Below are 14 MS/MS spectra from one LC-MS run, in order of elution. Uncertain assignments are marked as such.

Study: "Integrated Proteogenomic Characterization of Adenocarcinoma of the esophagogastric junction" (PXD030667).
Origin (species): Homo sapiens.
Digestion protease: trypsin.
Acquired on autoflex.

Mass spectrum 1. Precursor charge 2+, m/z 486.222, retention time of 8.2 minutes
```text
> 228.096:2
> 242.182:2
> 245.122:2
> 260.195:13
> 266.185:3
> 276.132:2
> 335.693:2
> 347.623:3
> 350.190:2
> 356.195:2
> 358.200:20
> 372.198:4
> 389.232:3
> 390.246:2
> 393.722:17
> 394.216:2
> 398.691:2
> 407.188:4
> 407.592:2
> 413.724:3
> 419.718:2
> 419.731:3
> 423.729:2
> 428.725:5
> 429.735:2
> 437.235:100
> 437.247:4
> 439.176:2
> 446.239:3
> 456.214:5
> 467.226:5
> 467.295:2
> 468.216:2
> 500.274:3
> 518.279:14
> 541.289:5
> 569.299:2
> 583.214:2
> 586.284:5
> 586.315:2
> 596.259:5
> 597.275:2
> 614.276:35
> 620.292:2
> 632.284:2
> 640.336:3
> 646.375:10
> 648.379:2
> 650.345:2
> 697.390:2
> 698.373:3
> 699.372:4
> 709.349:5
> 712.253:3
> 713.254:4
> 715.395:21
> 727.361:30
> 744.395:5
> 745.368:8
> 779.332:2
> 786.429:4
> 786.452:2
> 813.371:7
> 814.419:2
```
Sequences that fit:
1) SAS(ph)KEELK [99%]
Formula: C37H67N10O18P; Calculated mass: 970.4372 Da
What each peak is: y2 +LK = 260.195 | y3 +E = 389.232 | y4 +E = 518.279 | y5 +K = 646.375 | y6 +S(ph) = 813.371 | y6++ = 407.188 | b5 = 583.214 | b6 +E = 712.253 | y4-H2O = 500.274 | y6-H3PO4 = 715.395 | y6-H3PO4++ = 358.200 | y7-H3PO4 = 786.429 | y7-H3PO4++ = 393.722 | b3-H3PO4 = 228.096 | b4-H3PO4 = 356.195 | b6-H3PO4 = 614.276 | b6-H2O++ = 347.623 | b7-H3PO4 = 727.361 | parent-H3PO4++ = 437.235

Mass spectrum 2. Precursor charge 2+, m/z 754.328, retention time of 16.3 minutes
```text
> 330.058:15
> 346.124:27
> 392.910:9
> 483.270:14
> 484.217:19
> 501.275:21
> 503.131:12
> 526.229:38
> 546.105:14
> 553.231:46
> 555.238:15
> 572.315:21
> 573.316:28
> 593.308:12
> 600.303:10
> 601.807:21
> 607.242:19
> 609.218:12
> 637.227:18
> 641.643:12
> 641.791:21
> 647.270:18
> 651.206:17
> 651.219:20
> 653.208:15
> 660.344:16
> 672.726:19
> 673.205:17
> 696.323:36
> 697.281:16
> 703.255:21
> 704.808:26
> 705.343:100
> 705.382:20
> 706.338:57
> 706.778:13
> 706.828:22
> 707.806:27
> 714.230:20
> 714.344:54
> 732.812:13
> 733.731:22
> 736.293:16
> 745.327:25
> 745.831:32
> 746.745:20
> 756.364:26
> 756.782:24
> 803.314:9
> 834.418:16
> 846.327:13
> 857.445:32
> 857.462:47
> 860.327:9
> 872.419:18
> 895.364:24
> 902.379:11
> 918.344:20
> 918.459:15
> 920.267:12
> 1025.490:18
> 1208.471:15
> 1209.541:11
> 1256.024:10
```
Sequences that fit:
1) (pyro)-QDTRS(ph)PTSAPTQR [90%]
Formula: C57H95N20O26P; Calculated mass: 1506.6464 Da; Organism: Homo sapiens
What each peak is: y4 = 501.275 | y5 +A = 572.315 | y8 +PTS = 857.445 | b4 = 484.217 | b5 +S(ph) = 651.219 | y4-H2O = 483.270 | b5-H3PO4 = 553.231 | b8-H2O = 918.344 | parent-H3PO4++ = 705.343 | parent-H2O++ = 745.327 | parent-NH3++ = 745.831

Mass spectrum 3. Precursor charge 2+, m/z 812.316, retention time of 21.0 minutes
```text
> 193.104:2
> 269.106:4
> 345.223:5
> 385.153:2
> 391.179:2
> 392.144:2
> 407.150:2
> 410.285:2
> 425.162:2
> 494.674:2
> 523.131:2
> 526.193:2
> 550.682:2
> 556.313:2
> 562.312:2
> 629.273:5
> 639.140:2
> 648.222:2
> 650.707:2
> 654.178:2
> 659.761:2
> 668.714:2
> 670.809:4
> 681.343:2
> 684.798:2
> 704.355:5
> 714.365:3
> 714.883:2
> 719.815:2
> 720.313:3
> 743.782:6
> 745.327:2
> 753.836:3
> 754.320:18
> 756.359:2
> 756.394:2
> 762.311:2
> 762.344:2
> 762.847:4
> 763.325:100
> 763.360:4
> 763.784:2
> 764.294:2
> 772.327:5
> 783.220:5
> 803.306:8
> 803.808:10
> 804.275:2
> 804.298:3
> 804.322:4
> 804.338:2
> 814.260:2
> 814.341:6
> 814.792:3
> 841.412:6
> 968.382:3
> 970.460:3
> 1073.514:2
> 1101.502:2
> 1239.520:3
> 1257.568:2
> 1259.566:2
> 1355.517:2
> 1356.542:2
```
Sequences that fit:
1) HMSS(ph)MEHTEEGLR [55%]
2) HMS(ph)SMEHTEEGLR [45%]
Positional isomers that this scan does not fully resolve.
Organism: Homo sapiens
What each peak is for the leading candidate: y3 +GLR = 345.223 | y6 +TEE = 704.355 | y7 +H = 841.412 | y8 +E = 970.460 | y9 +M = 1101.502 | y11 +SS(ph) = 1355.517 | y12++ +M = 743.782 | b2 +HM = 269.106 | b4 +SS(ph) = 523.131 | b5 +M = 654.178 | b6 +E = 783.220 | b11++ = 668.714 | y11-H3PO4 = 1257.568 | y11-H3PO4++ = 629.273 | b4-H3PO4 = 425.162 | parent-H3PO4++ = 763.325 | parent-H2O++ = 803.306 | parent-NH3++ = 803.808

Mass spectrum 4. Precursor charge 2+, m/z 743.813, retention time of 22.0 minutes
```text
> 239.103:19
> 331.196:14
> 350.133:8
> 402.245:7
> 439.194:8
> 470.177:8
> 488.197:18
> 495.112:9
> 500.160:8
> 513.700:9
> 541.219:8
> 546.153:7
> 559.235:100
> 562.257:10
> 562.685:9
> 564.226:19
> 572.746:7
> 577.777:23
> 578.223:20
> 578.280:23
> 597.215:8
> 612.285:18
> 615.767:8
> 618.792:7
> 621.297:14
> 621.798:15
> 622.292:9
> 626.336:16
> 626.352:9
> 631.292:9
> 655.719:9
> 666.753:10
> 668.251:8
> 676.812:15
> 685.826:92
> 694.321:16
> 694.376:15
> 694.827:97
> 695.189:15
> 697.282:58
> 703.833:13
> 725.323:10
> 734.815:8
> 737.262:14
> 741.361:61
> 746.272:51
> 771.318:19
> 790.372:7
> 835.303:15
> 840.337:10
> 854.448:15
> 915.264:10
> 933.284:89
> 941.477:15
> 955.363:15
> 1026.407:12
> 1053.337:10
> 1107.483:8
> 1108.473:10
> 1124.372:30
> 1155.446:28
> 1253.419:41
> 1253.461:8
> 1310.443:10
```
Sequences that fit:
1) FSSGS(ph)SIDSHVQR [75%]
2) FSS(ph)GSSIDSHVQR [15%]
Positional isomers that this scan does not fully resolve.
Organism: Homo sapiens
What each peak is for the leading candidate: y3 +VQR = 402.245 | y5 +SH = 626.336 | y6 +D = 741.361 | y7 +I = 854.448 | y8 +S = 941.477 | y9 +S(ph) = 1108.473 | b5 = 546.153 | b7 +SI = 746.272 | y11-H3PO4++ = 577.777 | y12-H3PO4++ = 621.297 | parent-H3PO4++ = 694.827 | parent-H2O++ = 734.815 | internal-DSHV = 439.194 | y11-H3PO4++ M+1 = 578.280 | y12-H3PO4++ M+1 = 621.798

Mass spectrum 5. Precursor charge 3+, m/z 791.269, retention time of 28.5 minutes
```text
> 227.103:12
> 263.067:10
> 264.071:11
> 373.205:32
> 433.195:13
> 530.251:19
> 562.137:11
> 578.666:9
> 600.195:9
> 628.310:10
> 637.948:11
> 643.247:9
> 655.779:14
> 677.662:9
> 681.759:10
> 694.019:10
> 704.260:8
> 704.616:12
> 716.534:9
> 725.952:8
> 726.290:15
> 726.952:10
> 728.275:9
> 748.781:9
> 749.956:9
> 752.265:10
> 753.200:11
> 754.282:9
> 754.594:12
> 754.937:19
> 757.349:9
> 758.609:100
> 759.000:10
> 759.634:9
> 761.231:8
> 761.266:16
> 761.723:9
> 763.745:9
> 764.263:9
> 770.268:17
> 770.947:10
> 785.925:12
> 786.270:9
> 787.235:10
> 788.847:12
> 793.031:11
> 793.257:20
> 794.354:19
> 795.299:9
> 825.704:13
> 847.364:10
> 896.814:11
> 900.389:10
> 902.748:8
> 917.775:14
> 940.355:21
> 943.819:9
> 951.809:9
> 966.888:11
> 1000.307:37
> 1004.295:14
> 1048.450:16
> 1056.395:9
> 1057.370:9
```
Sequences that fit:
1) M(ox)DDDSYSHHS(ph)GLEY(ph)ADPEK [15%]
2) M(ox)DDDSYS(ph)HHS(ph)GLEYADPEK [10%]
3) M(ox)DDDSY(ph)SHHSGLEY(ph)ADPEK [10%]
4) M(ox)DDDS(ph)YSHHS(ph)GLEYADPEK [10%]
Positional isomers that this scan does not fully resolve.
What each peak is for the leading candidate: y3 +PEK = 373.205 | y15++ = 940.355 | b2 +M(ox)D = 263.067 | b16++ = 1000.307 | b5-H2O = 562.137 | parent-H3PO4+++ = 758.609

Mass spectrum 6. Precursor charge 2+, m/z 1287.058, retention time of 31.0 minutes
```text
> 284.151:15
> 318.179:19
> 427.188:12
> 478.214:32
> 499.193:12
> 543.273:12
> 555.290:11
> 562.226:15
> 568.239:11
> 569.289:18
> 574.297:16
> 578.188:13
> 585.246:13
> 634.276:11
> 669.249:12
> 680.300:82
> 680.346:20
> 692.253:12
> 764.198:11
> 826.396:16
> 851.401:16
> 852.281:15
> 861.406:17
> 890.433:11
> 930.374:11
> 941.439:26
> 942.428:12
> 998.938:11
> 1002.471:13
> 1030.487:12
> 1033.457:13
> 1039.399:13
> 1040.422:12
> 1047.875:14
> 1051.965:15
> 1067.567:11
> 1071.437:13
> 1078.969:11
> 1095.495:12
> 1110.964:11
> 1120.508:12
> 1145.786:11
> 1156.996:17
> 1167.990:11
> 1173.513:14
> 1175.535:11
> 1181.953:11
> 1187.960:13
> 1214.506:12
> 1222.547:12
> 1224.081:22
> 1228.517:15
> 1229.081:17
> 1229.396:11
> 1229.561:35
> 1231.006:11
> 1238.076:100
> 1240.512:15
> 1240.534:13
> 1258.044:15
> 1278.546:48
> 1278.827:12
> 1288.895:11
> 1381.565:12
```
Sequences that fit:
1) LS(ph)SERPSSDGEGVVENGITTC(cam)NGK [35%]
2) LSS(ph)ERPSSDGEGVVENGITTC(cam)NGK [30%]
3) LSSERPSS(ph)DGEGVVENGITTC(cam)NGK [15%]
4) LSSERPS(ph)SDGEGVVENGITTC(cam)NGK [10%]
Positional isomers that this scan does not fully resolve.
Organism: Homo sapiens
What each peak is for the leading candidate: y3 +NGK = 318.179 | y4 +C(cam) = 478.214 | y6 +TT = 680.300 | b9 = 1039.399 | b13 = 1381.565 | y5-NH3 = 562.226 | y11-NH3 = 1175.535 | y20-NH3++ = 1030.487 | b5-H3PO4 = 555.290 | b8-H3PO4 = 826.396 | b9-H3PO4 = 941.439 | parent-H3PO4++ = 1238.076 | parent-NH3++ = 1278.546

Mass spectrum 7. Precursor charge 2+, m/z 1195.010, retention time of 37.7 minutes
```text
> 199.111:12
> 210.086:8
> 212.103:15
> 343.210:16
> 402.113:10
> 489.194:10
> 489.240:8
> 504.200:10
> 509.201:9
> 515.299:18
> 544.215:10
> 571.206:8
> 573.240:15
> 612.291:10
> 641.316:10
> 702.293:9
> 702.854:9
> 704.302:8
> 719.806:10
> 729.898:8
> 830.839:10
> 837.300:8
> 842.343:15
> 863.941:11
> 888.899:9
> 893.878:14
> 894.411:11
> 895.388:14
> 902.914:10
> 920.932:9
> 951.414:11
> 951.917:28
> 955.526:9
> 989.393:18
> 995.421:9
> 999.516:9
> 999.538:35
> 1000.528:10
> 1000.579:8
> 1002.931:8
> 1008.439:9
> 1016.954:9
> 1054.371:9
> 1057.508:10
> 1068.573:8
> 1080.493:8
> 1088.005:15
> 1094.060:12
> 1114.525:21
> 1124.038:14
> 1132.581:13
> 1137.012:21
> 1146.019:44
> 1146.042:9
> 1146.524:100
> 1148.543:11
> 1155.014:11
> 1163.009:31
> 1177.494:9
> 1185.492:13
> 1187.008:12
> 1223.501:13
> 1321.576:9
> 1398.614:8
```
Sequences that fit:
1) DKEDPQEM(ox)PHS(ph)PLGSMPEIR [90%]
Formula: C96H154N27O38PS2; Calculated mass: 2388.0127 Da; Organism: Homo sapiens
What each peak is: y9 = 999.538 | y16++ = 951.414 | b7 = 842.343 | b8 +M(ox) = 989.393 | b10 +PH = 1223.501 | y15-H2O++ = 893.878 | parent-H3PO4++ = 1146.019 | parent-CH4SO++ = 1163.009 | parent-H3PO4++ M+1 = 1146.524

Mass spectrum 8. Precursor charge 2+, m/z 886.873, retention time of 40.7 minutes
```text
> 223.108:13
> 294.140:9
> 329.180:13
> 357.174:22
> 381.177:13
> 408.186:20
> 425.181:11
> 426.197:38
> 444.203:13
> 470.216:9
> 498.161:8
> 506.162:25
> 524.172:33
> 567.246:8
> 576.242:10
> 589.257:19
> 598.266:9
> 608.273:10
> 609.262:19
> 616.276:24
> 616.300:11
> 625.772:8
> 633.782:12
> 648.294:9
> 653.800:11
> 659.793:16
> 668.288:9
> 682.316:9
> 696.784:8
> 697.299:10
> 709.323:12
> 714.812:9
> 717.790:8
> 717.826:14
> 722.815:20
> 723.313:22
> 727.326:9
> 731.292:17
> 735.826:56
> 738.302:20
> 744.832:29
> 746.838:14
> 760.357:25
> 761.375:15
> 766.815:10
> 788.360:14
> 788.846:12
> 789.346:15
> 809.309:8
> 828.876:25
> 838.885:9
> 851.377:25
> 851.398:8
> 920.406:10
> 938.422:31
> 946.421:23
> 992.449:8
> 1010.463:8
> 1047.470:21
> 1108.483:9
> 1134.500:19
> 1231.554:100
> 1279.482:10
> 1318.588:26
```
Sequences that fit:
1) VSS(ph)TSPSTGEHELSAGF [60%]
2) VS(ph)STSPSTGEHELSAGF [30%]
Positional isomers that this scan does not fully resolve.
Organism: Homo sapiens
What each peak is for the leading candidate: y2 +GF = 223.108 | y3 +A = 294.140 | y4 +S = 381.177 | y7 +HEL = 760.357 | y9 +GE = 946.421 | y10 +T = 1047.470 | y11 +S = 1134.500 | y12 +P = 1231.554 | y12++ = 616.276 | y13 +S = 1318.588 | y13++ = 659.793 | b12 = 1279.482 | b13++ +L = 696.784 | y15-H3PO4++ = 744.832 | y16-H3PO4++ = 788.360 | b4-H3PO4 = 357.174 | b5-H3PO4 = 444.203 | b5-H2O = 524.172 | b8-H2O = 809.309 | b14-H2O++ = 731.292 | b15-H2O++ = 766.815 | internal-LSAG = 329.180 | internal-PSTGEH = 609.262

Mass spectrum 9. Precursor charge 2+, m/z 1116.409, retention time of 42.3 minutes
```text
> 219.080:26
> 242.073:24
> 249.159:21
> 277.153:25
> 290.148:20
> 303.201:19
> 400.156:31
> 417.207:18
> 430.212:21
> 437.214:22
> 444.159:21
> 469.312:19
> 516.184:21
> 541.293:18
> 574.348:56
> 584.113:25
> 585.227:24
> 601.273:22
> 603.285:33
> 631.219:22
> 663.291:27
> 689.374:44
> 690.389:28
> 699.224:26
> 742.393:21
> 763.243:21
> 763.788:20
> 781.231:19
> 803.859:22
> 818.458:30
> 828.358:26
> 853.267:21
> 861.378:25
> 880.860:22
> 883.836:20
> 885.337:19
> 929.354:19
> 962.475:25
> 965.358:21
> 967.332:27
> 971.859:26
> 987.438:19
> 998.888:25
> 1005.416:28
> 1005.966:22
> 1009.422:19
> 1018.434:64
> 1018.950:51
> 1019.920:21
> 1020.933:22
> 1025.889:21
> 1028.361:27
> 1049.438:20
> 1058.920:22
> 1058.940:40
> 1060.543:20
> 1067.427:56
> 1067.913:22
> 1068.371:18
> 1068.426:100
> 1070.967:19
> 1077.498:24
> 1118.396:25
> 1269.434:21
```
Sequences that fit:
1) YLS(ph)ADS(ph)GDADDSDADLGSAVK [90%]
Formula: C84H132N22O45P2; Calculated mass: 2230.8192 Da; Organism: Homo sapiens
What each peak is: y6 = 574.348 | y7 +D = 689.374 | y10 +SDA = 962.475 | y11 +D = 1077.498 | b2 +YL = 277.153 | b3 +S(ph) = 444.159 | y8-H2O = 742.393 | y19-H3PO4++ = 929.354 | y20-H2O++ = 1025.889 | b4-H3PO4 = 417.207 | b6-H3PO4 = 699.224 | a2 = 249.159 | parent-H3PO4++ = 1067.427

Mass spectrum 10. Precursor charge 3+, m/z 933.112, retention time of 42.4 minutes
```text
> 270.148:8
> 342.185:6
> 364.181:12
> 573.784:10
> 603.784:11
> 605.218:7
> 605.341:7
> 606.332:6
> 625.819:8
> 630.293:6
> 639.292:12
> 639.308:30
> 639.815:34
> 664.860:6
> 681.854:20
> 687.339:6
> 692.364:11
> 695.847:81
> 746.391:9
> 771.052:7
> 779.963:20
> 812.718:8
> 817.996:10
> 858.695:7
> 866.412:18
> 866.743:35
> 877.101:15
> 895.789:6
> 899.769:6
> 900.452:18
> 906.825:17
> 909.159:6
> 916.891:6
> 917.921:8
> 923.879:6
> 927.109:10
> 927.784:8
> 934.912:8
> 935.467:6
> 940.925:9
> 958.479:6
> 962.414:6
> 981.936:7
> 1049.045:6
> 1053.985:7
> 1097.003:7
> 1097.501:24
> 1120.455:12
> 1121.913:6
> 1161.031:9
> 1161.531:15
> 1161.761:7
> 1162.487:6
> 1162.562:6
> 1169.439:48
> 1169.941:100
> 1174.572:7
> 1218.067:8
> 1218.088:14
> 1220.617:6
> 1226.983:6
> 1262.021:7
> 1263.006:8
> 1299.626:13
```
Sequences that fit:
1) TVYLQSALSSSTSAEKFPS(ph)PHPSPAK [25%]
2) TVYLQSALSSSTSAEKFPSPHPS(ph)PAK [20%]
Positional isomers that this scan does not fully resolve.
What each peak is for the leading candidate: y17++ = 917.921 | y21++ = 1097.003 | y22++ +Q = 1161.031 | y24+++ +YL = 866.412 | b3 +TVY = 364.181 | b5 +LQ = 605.341 | b6 +S = 692.364 | b12-H2O = 1220.617 | parent-H3PO4+++ = 900.452 | parent-H2O+++ = 927.109 | y24+++ M+1 = 866.743 | y22++ M+1 = 1161.531

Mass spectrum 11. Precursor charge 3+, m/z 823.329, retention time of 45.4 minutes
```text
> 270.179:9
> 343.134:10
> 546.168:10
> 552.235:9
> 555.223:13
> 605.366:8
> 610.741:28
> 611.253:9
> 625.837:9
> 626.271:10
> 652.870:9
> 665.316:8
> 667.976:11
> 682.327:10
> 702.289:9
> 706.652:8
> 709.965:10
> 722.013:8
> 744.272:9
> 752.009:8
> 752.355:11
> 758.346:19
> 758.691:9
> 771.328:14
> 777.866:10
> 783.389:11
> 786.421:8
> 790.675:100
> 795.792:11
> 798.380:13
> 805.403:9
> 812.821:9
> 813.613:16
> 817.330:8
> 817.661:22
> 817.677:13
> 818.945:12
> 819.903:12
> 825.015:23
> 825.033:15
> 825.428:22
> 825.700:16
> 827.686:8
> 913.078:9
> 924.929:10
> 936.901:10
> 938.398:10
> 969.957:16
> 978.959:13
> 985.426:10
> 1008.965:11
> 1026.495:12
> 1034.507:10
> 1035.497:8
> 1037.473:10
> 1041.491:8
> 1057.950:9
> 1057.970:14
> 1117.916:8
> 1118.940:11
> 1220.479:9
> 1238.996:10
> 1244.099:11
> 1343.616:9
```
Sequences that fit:
1) S(ph)GELEQEEERLSKEWEDS(ph)K [30%]
2) S(ph)GELEQEEERLS(ph)KEWEDSK [25%]
Positional isomers that this scan does not fully resolve.
What each peak is for the leading candidate: y5 = 744.272 | y14++ = 936.901 | y16++ +LE = 1057.970 | y16-H3PO4++ = 1008.965 | b6-H3PO4 = 626.271 | parent-H3PO4+++ = 790.675 | parent-H2O+++ = 817.330 | parent-NH3+++ = 817.661

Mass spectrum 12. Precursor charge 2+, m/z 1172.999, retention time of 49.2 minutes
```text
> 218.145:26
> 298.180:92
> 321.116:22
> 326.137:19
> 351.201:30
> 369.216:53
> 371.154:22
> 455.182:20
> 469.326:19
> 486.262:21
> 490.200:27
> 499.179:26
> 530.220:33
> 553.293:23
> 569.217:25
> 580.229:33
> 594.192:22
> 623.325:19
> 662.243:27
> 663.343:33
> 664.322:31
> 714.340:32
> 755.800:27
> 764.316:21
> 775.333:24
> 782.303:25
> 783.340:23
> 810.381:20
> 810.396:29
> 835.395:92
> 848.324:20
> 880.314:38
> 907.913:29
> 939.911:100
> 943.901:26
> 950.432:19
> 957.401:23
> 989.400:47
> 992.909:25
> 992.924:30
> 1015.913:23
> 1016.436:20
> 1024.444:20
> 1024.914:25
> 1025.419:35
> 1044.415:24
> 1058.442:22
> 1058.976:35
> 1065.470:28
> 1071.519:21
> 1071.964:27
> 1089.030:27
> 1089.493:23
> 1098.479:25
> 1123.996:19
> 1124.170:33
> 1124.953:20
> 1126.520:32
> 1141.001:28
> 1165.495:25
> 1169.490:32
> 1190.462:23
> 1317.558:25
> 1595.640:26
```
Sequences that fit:
1) SPLAPSEGAGS(ph)DVFDGDLGM(ox)GAAK [90%]
Formula: C95H150N25O40PS; Calculated mass: 2343.9930 Da; Organism: Homo sapiens
What each peak is: y7 = 663.343 | y9 +GD = 835.395 | y10 +D = 950.432 | b3 +SPL = 298.180 | b4 +A = 369.216 | b6 +PS = 553.293 | b9 +EGA = 810.396 | y6-CH4SO = 486.262 | y17-H3PO4++ = 783.340 | y20-H3PO4++ = 939.911 | y21-NH3++ = 1015.913 | y22-H2O++ = 1071.964 | b4-H2O = 351.201 | b7-H2O = 664.322 | parent-H3PO4++ = 1123.996 | parent-CH4SO++ = 1141.001 | internal-PSEG = 371.154

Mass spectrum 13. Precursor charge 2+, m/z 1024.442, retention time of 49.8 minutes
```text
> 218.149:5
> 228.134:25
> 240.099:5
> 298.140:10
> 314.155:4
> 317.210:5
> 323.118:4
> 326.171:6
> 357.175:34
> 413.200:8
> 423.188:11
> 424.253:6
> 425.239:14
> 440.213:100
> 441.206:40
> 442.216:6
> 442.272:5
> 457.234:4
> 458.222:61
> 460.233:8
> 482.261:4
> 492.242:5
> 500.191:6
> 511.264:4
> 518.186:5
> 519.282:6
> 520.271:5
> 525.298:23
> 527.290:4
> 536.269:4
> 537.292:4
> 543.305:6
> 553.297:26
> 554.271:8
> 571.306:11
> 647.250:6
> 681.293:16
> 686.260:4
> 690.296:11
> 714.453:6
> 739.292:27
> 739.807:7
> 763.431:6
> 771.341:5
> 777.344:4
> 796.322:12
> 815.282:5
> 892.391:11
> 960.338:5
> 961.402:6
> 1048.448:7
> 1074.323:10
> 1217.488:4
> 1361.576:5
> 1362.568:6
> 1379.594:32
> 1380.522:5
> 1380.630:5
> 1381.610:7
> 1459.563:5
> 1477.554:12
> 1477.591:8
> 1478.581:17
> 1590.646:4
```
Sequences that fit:
1) NLETLPSFSS(ph)DEEDSVAK [70%]
2) NLETLPSFS(ph)SDEEDSVAK [25%]
Positional isomers that this scan does not fully resolve.
Organism: Homo sapiens
What each peak is for the leading candidate: y2 +AK = 218.149 | y5 +DSV = 519.282 | y8 +DEE = 892.391 | y11++ +FSS(ph) = 647.250 | y12 +S = 1380.522 | y13 +P = 1477.591 | y13++ = 739.292 | y14 +L = 1590.646 | b2 +NL = 228.134 | b3 +E = 357.175 | b4 +T = 458.222 | b5 +L = 571.306 | y9-H3PO4 = 961.402 | y10-H3PO4 = 1048.448 | y13-H3PO4 = 1379.594 | y13-H2O = 1459.563 | y13-H3PO4++ = 690.296 | b4-H2O = 440.213 | b4-NH3 = 441.206 | b5-H2O = 553.297 | b5-NH3 = 554.271

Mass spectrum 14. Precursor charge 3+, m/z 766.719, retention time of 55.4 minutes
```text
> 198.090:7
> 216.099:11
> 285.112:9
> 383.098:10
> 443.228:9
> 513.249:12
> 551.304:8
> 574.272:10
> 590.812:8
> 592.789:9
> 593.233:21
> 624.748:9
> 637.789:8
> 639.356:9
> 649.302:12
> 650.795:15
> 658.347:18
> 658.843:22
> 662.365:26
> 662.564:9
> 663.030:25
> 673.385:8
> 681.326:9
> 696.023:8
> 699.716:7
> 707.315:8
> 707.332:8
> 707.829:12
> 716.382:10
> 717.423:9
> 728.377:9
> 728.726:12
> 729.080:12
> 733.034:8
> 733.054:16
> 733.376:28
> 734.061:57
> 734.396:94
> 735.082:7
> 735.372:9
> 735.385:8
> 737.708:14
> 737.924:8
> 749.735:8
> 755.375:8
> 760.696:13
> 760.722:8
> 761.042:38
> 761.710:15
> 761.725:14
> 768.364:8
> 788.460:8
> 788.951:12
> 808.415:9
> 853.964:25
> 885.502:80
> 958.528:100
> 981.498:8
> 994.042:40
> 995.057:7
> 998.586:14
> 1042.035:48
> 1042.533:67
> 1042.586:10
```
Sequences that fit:
1) SQS(ph)PLMTHPQILPATQDILK [80%]
2) S(ph)QSPLMTHPQILPATQDILK [5%]
Positional isomers that this scan does not fully resolve.
Organism: Homo sapiens
What each peak is for the leading candidate: y6 = 717.423 | y7 +A = 788.460 | y8 +P = 885.502 | y9 +L = 998.586 | y17++ = 958.528 | y18++ +S(ph) = 1042.035 | y19+++ +Q = 737.708 | b2 +SQ = 216.099 | b3 +S(ph) = 383.098 | b5 +PL = 593.233 | b11++ = 650.795 | b12++ +L = 707.332 | b2-H2O = 198.090 | b12-H3PO4++ = 658.347 | parent-H3PO4+++ = 734.061 | parent-H2O+++ = 760.722 | parent-NH3+++ = 761.042 | b12-H3PO4++ M+1 = 658.843 | b12++ M+1 = 707.829 | parent-H3PO4+++ M+1 = 734.396 | y18++ M+1 = 1042.533